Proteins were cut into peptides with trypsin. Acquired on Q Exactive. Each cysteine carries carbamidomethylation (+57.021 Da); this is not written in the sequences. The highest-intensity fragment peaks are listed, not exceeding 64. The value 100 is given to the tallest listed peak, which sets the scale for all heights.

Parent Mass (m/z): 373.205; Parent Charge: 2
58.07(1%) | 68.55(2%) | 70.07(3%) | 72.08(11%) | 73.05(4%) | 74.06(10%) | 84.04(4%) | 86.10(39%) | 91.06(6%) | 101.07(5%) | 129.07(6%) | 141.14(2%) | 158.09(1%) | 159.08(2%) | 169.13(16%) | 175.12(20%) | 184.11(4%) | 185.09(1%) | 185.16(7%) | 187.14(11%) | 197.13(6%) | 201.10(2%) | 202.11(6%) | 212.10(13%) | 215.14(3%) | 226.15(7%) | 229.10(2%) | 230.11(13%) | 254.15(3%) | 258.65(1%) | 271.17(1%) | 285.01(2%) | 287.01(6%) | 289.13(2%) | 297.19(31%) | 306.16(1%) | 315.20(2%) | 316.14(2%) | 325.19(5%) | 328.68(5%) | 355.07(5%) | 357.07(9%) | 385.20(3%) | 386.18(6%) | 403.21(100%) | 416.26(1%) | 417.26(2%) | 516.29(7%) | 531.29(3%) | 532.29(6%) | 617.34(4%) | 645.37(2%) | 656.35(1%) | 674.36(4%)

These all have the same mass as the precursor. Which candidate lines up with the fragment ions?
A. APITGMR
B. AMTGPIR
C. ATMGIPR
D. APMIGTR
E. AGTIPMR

The answer is E, AGTIPMR.

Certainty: 99%
Annotation:
70.07	imm(P)
74.06	imm(T)
86.10	imm(L/I)
101.07	a2
129.07	b2
158.09	y1-NH3
159.08	int. GT
175.12	y1
187.14	int. TI-CO
197.13	int. TI-H2O
201.10	int. PM-CO
212.10	b3-H2O
215.14	int. TI
229.10	int. PM
230.11	b3
258.65	y4^2
289.13	y2-NH3
306.16	y2
325.19	b4-H2O
328.68	y6-H2O^2
385.20	y3-H2O
386.18	y3-NH3
403.21	y3
516.29	y4
617.34	y5
656.35	y6-H2O
674.36	y6